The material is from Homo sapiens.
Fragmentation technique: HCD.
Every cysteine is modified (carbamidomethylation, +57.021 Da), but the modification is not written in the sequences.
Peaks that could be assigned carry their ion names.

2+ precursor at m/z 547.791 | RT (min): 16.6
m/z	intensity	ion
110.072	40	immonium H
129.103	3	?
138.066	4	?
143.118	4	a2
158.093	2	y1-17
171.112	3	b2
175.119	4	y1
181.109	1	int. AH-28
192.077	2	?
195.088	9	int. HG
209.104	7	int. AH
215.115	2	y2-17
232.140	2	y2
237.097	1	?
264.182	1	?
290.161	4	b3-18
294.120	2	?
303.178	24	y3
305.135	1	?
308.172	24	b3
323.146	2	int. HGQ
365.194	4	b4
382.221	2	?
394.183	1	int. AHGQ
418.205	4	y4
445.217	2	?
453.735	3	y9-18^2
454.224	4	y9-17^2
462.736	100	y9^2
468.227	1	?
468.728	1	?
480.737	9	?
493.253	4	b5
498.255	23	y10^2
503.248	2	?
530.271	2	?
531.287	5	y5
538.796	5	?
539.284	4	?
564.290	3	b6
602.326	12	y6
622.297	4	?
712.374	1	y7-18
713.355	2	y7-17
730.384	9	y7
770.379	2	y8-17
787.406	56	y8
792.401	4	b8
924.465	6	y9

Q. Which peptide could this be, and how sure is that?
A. VAHGQALDAGR - firm